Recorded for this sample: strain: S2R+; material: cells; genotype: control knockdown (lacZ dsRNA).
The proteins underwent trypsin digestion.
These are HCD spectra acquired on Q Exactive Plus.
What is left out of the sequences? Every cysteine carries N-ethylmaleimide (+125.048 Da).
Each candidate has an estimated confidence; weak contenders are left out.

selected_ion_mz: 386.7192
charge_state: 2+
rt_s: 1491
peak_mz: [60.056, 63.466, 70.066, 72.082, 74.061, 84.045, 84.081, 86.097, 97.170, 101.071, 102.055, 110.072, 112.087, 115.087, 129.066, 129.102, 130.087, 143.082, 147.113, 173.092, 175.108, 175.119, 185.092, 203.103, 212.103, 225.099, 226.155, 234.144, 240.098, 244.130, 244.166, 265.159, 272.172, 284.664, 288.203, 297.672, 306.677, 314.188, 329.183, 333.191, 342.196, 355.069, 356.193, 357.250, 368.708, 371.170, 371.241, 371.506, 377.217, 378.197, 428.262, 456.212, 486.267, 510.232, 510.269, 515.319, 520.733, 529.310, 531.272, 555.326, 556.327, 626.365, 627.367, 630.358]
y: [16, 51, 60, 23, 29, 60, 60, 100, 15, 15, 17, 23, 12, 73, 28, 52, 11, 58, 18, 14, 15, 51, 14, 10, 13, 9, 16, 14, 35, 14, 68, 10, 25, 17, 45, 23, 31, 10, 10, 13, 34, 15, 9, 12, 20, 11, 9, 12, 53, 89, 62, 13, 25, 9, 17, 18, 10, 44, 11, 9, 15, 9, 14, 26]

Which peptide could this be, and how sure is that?
  AATTGVPR (prob. 0.99)

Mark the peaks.
70.066 imm(P), 72.082 imm(V), 74.061 imm(T), 112.087 imm(R-NH3), 115.087 a2, 143.082 b2, 175.119 y1, 244.130 b3, 265.159 y5^2, 272.172 y2, 306.677 y6-H2O^2, 342.196 y7-H2O^2, 371.241 y3, 428.262 y4, 529.310 y5, 630.358 y6

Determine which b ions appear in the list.
b2 and b3.

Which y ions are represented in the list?
y1, y2, y3, y4, y5 and y6.

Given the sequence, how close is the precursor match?
Compared with the calculated m/z (386.7192), the error amounts to -0.1 ppm.

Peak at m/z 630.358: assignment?
Ion y6 is the peak at m/z 630.358: the last 6 residues (TTGVPR), charge 1+.